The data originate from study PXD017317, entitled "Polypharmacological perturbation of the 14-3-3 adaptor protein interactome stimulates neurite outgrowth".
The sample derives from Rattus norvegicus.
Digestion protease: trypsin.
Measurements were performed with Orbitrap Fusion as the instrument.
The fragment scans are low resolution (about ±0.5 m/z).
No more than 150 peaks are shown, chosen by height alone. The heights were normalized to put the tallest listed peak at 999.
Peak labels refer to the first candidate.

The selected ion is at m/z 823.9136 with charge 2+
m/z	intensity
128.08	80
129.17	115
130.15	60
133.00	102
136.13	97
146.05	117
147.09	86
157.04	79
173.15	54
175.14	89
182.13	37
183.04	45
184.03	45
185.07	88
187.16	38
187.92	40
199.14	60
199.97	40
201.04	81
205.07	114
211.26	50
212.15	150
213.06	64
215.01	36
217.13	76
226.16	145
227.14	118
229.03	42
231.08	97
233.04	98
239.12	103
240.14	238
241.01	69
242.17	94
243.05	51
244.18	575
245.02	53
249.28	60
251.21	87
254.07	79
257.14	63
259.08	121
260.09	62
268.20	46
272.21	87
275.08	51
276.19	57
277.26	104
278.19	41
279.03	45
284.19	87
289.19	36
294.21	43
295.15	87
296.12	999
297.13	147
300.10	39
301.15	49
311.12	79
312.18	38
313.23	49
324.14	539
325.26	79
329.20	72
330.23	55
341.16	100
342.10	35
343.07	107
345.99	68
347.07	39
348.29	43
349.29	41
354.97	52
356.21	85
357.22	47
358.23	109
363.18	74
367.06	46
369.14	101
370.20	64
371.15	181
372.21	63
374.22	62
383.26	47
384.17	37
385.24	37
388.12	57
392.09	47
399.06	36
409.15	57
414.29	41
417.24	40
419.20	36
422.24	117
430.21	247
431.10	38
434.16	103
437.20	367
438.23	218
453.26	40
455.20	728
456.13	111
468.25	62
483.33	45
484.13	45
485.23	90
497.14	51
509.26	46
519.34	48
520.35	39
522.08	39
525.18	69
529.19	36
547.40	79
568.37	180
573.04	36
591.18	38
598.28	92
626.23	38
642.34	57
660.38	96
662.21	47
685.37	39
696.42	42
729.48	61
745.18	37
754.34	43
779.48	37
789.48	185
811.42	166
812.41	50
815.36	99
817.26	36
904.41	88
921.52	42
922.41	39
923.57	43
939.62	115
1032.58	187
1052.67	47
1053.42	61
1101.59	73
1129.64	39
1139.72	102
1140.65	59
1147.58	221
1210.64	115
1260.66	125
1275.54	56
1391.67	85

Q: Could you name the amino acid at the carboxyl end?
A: The residue is lysine (K).

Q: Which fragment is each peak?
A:
129.17	y1-H2O
133.00	a1
136.13	Imm-Y
147.09	y1
226.16	y2-H2O
244.18	y2
296.12	a2
324.14	b2
341.16	y3-NH3
358.23	y3
409.15	a3
419.20	b3-H2O
437.20	b3
455.20	y4
456.13	y4 isotope
568.37	y5
754.34	y7
811.42	y8
812.41	y8 isotope
921.52	y9-H2O
939.62	y9
1052.67	y10
1139.72	y11
1140.65	y11 isotope
1210.64	y12

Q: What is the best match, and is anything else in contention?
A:
#1 C(+57.02)YLASLQGGELPNPK, probability 99%

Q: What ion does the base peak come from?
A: The ion at m/z 296.12 is a2, corresponding to the first 2 residues (CY), charge 1+, minus CO.

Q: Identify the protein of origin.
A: TIAM Rac1 associated GEF 2 (Tiam2, D3ZMS5), residues 697 to 711 (other genes whose proteins hold it: 2).

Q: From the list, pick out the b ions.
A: b2 and b3.